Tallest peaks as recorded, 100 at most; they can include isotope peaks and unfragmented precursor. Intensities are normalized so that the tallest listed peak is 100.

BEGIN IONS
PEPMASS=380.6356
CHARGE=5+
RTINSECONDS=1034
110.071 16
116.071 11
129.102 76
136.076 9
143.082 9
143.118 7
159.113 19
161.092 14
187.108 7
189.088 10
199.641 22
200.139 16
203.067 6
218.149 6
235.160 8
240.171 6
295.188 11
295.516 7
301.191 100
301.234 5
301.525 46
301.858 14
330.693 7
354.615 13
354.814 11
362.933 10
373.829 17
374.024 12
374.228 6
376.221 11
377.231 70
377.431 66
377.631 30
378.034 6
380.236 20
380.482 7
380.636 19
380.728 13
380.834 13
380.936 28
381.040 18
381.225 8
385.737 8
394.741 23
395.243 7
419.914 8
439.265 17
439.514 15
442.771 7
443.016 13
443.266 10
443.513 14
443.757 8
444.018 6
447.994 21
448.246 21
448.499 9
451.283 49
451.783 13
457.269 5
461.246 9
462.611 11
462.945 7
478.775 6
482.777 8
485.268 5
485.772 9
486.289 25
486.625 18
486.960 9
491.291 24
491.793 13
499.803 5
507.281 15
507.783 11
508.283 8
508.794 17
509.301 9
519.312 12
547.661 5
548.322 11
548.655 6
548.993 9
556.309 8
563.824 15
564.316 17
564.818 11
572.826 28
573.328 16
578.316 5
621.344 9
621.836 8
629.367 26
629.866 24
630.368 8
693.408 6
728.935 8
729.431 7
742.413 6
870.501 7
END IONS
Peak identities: y7 2+ = 451.283; y7 3+ = 301.191; y8 2+ = 508.794; y9 2+ = 572.826; y10 2+ = 629.367; y10 3+ = 419.914; y11 2+ = 693.408; y11 3+ = 462.611; y12 2+ = 728.935; y12 3+ = 486.289; y13 3+ = 519.312; y14 3+ = 548.322; b2 2+ = 129.102; b9 2+ = 499.803; b10 2+ = 564.316; y3-NH3 2+ = 200.139; y7-NH3 2+ = 442.771; y9-H2O 2+ = 563.824; b2-NH3 = 240.171; b9-NH3 2+ = 491.291; precursor-NH3 5+ = 377.231; precursor 5+ = 380.636; int SV-CO = 159.113; int SV = 187.108; int KLQD = 485.268; y7 3+ 13C = 301.525; y7 3+ 13C2 = 301.858; precursor-NH3 5+ 13C = 377.431; precursor-NH3 5+ 13C2 = 377.631; precursor 5+ 13C = 380.834; y7 2+ 13C = 451.783; y11 3+ 13C = 462.945; y12 3+ 13C = 486.625; y12 3+ 13C2 = 486.960; b9-NH3 2+ 13C = 491.793; y14 3+ 13C = 548.655; y14 3+ 13C2 = 548.993; b10 2+ 13C = 564.818; y9 2+ 13C = 573.328; y10 2+ 13C = 629.866; y10 2+ 13C2 = 630.368; y12 2+ 13C = 729.431
First choice: KKSVAKLQDERTVRKI
Certainty: 0.99
Chemical formula: C82H151N27O24

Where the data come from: The study's record names Escherichia coli and Homo sapiens. Sample details: strain: A549; material: cells. These peptides were analyzed without prior protease digestion. Peptides were fragmented with HCD and the spectra were recorded on Orbitrap Exploris 480.